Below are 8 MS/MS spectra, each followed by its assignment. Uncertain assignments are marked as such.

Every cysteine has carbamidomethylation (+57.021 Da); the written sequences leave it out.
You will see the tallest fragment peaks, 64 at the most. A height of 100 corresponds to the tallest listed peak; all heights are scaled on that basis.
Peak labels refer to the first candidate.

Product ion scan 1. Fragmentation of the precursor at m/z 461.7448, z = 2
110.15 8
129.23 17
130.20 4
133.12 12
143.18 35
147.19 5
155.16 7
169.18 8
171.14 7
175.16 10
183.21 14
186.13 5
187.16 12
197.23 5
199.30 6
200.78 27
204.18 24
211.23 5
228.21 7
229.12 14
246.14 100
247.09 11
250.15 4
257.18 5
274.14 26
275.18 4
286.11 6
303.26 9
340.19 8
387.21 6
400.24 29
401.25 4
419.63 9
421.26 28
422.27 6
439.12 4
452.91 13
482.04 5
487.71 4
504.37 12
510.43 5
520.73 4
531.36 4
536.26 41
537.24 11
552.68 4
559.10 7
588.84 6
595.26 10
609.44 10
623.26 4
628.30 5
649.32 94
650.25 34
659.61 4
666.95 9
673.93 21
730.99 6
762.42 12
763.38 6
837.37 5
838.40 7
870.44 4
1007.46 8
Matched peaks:
- y1 +R, 175.16
- y3 +FV, 421.26
- y4 +D, 536.26
- y5 +L, 649.32
- y6 +L, 762.42
- b3 +CLL, 387.21
- y2-NH3, 257.18
- a1, 133.12
- a2, 246.14
- b2 or y2, 274.14
- prec-H2O(2+), 452.91
- y3 iso1, 422.27
- y4 iso1, 537.24
- y5 iso1, 650.25
- y6 iso1, 763.38
Best match: CLLDFVR, probability 0.99
Precursor error: +0.9 ppm | Cleavages seen: 5 of 6 | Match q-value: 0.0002 | Species: Salmonella phage | Measured neutral mass: 921.475 Da | Order not fixed by the main ion series: F5-V6

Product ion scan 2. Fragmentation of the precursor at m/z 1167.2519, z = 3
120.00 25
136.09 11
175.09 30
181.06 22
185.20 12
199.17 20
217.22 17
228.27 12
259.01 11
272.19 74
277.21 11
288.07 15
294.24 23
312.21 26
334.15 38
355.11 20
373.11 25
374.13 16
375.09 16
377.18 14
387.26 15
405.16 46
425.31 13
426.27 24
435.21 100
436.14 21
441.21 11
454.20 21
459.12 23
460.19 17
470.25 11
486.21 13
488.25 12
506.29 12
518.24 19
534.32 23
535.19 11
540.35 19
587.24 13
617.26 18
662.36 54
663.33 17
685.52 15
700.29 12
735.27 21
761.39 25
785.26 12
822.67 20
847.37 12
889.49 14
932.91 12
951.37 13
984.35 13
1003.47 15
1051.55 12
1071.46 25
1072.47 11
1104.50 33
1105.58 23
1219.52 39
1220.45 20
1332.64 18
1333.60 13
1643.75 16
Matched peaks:
- y1 +R, 175.09
- y2 +P, 272.19
- y3 +Y, 435.21
- y4 +V, 534.32
- y5 +Q, 662.36
- y6 +V, 761.39
- y7 +Q, 889.49
- y8 +N, 1003.47
- y9 +T, 1104.50
- y10 +D, 1219.52
- y11 +L, 1332.64
- y14 +PTL, 1643.75
- y14(2+), 822.67
- b3 +ADF, 334.15
- b4 +A, 405.16
- b5 +I, 518.24
- b8 +TVE, 847.37
- b9 +H, 984.35
- b10 +S, 1071.46
- b13(2+) +PSN, 685.52
- b15(2+) +VT, 785.26
- b7-H2O, 700.29
- a4, 377.18
- imm. F, 120.00
- imm. Y, 136.09
- y3 iso1, 436.14
- y5 iso1, 663.33
- b10 iso1, 1072.47
- y9 iso1, 1105.58
- y10 iso1, 1220.45
- y11 iso1, 1333.60
Best match: ADFAITVEHSPSNVTDATPTLLDTNQVQVYPR, probability 0.99
Precursor error: +2.1 ppm | Cleavages seen: 20 of 31 | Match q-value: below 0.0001 | Species: Salmonella phage | Measured neutral mass: 3498.734 Da | Order not fixed by the main ion series: A1-F3, T6-E8, P11-N13, V14-T15, D16-T18, P19-L21

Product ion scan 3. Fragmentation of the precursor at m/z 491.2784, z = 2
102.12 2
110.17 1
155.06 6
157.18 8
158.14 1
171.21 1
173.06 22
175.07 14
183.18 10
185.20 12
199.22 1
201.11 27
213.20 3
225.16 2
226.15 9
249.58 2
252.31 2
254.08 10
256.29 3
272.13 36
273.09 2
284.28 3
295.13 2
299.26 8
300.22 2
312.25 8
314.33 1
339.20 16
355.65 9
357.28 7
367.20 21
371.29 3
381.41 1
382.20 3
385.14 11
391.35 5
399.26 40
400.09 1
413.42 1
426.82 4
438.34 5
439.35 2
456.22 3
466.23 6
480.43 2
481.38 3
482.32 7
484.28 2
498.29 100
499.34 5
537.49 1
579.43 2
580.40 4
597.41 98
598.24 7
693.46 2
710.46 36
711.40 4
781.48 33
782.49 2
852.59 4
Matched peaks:
- y1 +R, 175.07
- y2 +H, 312.25
- y3 +S, 399.26
- y4 +V, 498.29
- y5 +V, 597.41
- y5(2+), 299.26
- y6 +L, 710.46
- y6(2+), 355.65
- y7 +A, 781.48
- y7(2+), 391.35
- y8 +A, 852.59
- y8(2+), 426.82
- b2 +EA, 201.11
- b3 +A, 272.13
- b4 +L, 385.14
- b5 +V, 484.28
- y1-H2O, 157.18
- y2-NH3, 295.13
- y5-NH3, 580.40
- b2-H2O, 183.18
- b3-H2O, 254.08
- b4-H2O, 367.20
- b5-H2O, 466.23
- a1, 102.12
- a2, 173.06
- a4, 357.28
- prec-H2O(2+), 482.32
- y3 iso1, 400.09
- y4 iso1, 499.34
- y5 iso1, 598.24
- y6 iso1, 711.40
- y7 iso1, 782.49
Best match: EAALVVSHR, probability 0.99
Precursor error: +2.0 ppm | Cleavages seen: 8 of 8 | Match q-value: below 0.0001 | Species: Salmonella phage | Measured neutral mass: 980.542 Da | Order not fixed by the main ion series: none

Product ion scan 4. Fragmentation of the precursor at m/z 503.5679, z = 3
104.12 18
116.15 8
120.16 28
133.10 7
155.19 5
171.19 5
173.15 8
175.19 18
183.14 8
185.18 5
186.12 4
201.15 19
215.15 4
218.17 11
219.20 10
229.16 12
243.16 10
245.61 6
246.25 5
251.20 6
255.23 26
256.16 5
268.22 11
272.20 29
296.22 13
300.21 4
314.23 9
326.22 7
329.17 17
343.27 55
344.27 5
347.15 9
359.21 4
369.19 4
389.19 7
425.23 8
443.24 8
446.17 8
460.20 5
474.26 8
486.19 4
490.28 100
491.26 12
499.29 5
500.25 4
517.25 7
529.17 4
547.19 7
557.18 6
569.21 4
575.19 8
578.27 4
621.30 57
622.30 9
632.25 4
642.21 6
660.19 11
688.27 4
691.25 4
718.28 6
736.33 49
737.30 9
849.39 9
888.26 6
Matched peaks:
- y1 +R, 175.19
- y2 +P, 272.20
- y3 +A, 343.27
- y4 +F, 490.28
- y4(2+), 245.61
- y5 +M, 621.30
- y6 +D, 736.33
- y7 +L, 849.39
- b2 +EA, 201.15
- b3 +I, 314.23
- b4 +E, 443.24
- b6 +GC, 660.19
- y2-NH3, 255.23
- y3-NH3, 326.22
- b2-H2O, 183.14
- b3-H2O, 296.22
- a2, 173.15
- imm. M, 104.12
- imm. F, 120.16
- y4 iso1, 491.26
- y5 iso1, 622.30
- y6 iso1, 737.30
Best match: EAIEGCLDMFAPR, probability 0.99
Precursor error: +1.3 ppm | Cleavages seen: 10 of 12 | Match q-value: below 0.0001 | Species: Salmonella phage | Measured neutral mass: 1507.682 Da | Order not fixed by the main ion series: E1-A2, G5-C6

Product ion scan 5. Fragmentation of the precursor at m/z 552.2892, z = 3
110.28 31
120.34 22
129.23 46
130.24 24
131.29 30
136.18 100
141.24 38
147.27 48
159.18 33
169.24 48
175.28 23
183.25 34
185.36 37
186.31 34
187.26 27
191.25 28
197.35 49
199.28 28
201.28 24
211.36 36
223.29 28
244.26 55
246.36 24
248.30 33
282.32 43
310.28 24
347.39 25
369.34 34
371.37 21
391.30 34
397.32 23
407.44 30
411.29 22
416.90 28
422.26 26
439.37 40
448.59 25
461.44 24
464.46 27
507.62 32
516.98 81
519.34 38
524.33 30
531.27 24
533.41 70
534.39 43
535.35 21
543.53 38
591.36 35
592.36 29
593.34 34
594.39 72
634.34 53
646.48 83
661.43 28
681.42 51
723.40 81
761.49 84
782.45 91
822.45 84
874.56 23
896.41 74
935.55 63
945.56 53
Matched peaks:
- y1 +K, 147.27
- y2 +T, 248.30
- y3 +V, 347.39
- y5 +SV, 533.41
- y6 +I, 646.48
- y8 +DL, 874.56
- b2 +RS, 244.26
- b3 +F, 391.30
- b4 +Q, 519.34
- b5 +D, 634.34
- b7 +M[Oxidation]D, 896.41
- b7(2+), 448.59
- y7-H2O(2+), 371.37
- a1, 129.23
Best match: RSFQDM[Oxidation]DLISVVTK, probability 0.99
Precursor error: +3.7 ppm | Cleavages seen: 11 of 13 | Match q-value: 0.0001 | Species: Salmonella phage | Measured neutral mass: 1653.846 Da | Order not fixed by the main ion series: R1-S2, S10-V11

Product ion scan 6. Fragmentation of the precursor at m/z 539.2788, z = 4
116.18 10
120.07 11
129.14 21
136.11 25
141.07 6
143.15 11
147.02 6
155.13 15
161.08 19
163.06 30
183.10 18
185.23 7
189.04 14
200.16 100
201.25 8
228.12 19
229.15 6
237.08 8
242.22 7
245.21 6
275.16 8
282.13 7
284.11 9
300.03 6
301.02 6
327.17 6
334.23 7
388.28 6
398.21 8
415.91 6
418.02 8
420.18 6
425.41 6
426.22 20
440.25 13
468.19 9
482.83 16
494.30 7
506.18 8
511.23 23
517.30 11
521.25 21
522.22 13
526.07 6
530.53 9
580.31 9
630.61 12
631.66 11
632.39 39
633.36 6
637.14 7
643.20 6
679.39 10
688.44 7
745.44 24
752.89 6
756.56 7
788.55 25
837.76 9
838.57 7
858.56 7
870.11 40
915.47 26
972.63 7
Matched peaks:
- y1 +K, 147.02
- y2 +K, 275.16
- y3 +L, 388.28
- y4 +E, 517.30
- y5 +D, 632.39
- y6 +L, 745.44
- y7 +L, 858.56
- y8 +N, 972.63
- y11(2+) +HFT, 679.39
- y13(2+) +AM[Oxidation], 788.55
- y14(2+) +Y, 870.11
- b2 +NI, 228.12
- y1-H2O, 129.14
- b4-H2O, 398.21
- a2, 200.16
- imm. F, 120.07
- imm. Y, 136.11
Best match: NISTYAM[Oxidation]HFTNLLDELKK, probability 0.99
Precursor error: +1.6 ppm | Cleavages seen: 12 of 17 | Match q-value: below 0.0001 | Species: Salmonella phage | Measured neutral mass: 2153.086 Da | Order not fixed by the main ion series: N1-I2, S3-T4, A6-M7, H8-T10

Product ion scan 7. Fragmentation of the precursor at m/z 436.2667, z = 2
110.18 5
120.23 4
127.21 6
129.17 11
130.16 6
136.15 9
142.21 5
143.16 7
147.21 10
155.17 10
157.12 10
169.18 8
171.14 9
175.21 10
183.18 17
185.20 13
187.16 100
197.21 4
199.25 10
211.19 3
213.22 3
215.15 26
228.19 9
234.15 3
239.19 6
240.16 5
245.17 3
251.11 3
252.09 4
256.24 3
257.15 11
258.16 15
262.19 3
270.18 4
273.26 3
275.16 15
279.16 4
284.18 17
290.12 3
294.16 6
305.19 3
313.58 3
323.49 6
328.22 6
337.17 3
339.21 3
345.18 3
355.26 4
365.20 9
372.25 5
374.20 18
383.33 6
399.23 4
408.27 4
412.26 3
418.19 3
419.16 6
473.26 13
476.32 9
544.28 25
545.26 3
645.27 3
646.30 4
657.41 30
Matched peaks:
- y1 +K, 147.21
- y2 +Q, 275.16
- y3 +V, 374.20
- y4 +V, 473.26
- y5 +A, 544.28
- y6 +L, 657.41
- b2 +DV, 215.15
- b3 +L, 328.22
- b4 +A, 399.23
- y2-H2O, 257.15
- y2-NH3, 258.16
- a2, 187.16
- y5 iso1, 545.26
Best match: DVLAVVQK, probability 0.99
Precursor error: +1.6 ppm | Cleavages seen: 6 of 7 | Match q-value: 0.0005 | Species: Salmonella phage | Measured neutral mass: 870.519 Da | Order not fixed by the main ion series: D1-V2

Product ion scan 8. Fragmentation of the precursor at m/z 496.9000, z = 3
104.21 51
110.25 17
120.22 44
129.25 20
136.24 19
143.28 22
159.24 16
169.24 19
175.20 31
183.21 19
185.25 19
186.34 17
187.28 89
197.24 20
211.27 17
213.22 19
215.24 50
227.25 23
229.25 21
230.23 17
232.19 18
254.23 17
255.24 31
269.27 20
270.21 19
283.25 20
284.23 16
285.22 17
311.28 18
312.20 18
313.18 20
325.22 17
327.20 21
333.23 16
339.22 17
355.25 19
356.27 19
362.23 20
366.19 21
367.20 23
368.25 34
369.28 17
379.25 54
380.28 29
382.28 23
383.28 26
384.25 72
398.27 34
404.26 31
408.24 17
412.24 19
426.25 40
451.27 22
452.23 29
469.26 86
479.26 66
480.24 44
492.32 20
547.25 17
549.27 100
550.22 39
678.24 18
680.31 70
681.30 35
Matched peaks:
- y1 +R, 175.20
- y2 +G, 232.19
- y3 +F, 379.25
- y4 +I, 492.32
- y5 +G, 549.27
- y6 +M, 680.31
- b2 +TL, 215.24
- b3 +M[Oxidation], 362.23
- b5 +GQ, 547.25
- b6 +M, 678.24
- a2, 187.28
- imm. M, 104.21
- imm. F, 120.22
- y5 iso1, 550.22
- y6 iso1, 681.30
Best match: TLM[Oxidation]GQMMMGIFGR, probability 0.40 or TLMGQM[Oxidation]MMGIFGR, probability 0.35 or TLMGQMM[Oxidation]MGIFGR, probability 0.20
Species: Salmonella phage | Measured neutral mass: 1487.678 Da

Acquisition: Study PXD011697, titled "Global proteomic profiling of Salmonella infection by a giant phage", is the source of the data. Organism of origin: Salmonella phage SPN3US. Conditions of this sample: material: cells; medium: M9CA medium with glucose. Proteolysis: trypsin. Spectrometer: Orbitrap Fusion Lumos. Fragment masses are of low resolution, good to about 0.5 m/z.